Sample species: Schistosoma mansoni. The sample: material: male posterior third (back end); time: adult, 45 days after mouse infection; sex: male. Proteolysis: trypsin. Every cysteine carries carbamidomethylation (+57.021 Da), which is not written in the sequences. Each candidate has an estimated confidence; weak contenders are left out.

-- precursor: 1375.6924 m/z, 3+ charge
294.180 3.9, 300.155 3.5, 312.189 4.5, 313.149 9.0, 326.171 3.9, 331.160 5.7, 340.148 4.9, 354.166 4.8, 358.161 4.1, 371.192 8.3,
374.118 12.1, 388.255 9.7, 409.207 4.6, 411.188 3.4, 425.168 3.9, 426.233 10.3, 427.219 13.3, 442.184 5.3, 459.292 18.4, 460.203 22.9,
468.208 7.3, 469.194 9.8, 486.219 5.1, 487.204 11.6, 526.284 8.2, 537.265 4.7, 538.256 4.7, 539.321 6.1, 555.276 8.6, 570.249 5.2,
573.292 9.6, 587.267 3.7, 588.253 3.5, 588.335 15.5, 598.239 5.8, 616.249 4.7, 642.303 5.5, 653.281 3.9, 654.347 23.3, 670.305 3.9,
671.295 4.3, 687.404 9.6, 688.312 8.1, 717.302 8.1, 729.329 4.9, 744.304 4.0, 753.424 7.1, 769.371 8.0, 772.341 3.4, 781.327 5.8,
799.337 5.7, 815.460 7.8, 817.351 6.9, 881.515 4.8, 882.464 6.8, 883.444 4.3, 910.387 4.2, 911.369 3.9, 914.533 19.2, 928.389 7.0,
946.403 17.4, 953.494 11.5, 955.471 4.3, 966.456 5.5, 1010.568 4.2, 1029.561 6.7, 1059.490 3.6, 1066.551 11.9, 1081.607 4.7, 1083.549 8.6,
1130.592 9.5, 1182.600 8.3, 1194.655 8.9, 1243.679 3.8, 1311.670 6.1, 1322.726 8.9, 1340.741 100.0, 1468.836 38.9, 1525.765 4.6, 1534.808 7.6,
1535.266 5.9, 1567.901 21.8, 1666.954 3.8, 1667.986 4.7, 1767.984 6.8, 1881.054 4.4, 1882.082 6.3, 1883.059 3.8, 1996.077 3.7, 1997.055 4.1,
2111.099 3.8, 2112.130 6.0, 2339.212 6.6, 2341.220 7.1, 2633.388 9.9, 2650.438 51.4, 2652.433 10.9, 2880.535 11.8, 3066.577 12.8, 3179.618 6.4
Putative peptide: TTQELDEEIGETEPTLNLDDNTVVKPLTDVQVEALQK (99%)
PTMs: none; Calculated mass: 4124.0536 Da; Mass error: +0.4 ppm; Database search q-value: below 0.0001; Neutral mass: 4124.055 Da
Peak labels:
388.26 y(3) +LQK
459.29 y(4) +A
588.34 y(5) +E
687.40 y(6) +V
815.46 y(7) +Q
914.53 y(8) +V
1029.56 y(9) +D
1130.59 y(10) +T
1243.68 y(11) +L
1340.74 y(12) +P
1468.84 y(13) +K
1567.90 y(14) +V
1666.95 y(15) +V
1882.08 y(17) +NT
1997.06 y(18) +D
2112.13 y(19) +D
2339.21 y(21) +NL
2650.44 y(24) +PTL
2880.54 y(26) +TE
3066.58 y(28) +GE
3179.62 y(29) +I
331.16 b(3) +TTQ
460.20 b(4) +E
573.29 b(5) +L
688.31 b(6) +D
817.35 b(7) +E
946.40 b(8) +E
1059.49 b(9) +I
1322.73 y(12)-H2O
2633.39 y(24)-NH3
313.15 b(3)-H2O
555.28 b(5)-H2O
670.31 b(6)-H2O
671.30 b(6)-NH3
799.34 b(7)-H2O
928.39 b(8)-H2O
294.18 internal PTL-H2O
300.16 internal EIG
312.19 internal PTL
340.15 internal ELD-H2O
358.16 internal ELD
371.19 internal QEL
374.12 internal DEE
426.23 internal PTLN
427.22 internal PLTD
486.22 internal QELD
487.20 internal ELDE
526.28 internal PLTDV
539.32 internal PTLNL
654.35 internal PTLNLD